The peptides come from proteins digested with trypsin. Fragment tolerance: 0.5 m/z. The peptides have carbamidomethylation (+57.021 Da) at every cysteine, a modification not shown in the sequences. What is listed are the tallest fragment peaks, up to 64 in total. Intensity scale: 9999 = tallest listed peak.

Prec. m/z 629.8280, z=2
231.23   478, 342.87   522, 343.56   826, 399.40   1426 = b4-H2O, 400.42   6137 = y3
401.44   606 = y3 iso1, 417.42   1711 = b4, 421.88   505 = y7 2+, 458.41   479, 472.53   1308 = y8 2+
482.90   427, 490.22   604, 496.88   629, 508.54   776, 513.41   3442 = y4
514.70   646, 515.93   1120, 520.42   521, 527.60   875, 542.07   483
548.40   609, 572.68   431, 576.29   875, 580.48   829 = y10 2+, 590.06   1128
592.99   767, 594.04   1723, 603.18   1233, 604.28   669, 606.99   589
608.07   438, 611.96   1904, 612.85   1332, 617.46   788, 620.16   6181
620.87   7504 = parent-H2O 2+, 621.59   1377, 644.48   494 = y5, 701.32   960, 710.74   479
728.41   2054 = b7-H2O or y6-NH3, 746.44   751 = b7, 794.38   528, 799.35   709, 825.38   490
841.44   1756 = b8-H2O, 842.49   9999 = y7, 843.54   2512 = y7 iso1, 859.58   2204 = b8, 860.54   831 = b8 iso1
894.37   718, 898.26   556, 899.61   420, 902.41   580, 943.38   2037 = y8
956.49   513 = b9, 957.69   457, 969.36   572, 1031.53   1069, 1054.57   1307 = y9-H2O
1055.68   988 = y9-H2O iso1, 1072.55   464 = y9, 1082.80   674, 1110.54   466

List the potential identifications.
VSETPTMLPQR, probability 99%

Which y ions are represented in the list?
y3, y4, y5, y7, y8, y9 and y10.

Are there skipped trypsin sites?
The peptide contains none.

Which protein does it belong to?
Protein ROT1 (M408DRAFT_328704, A0A0C2XK49), residues 182 to 192.

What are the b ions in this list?
b4, b7, b8 and b9.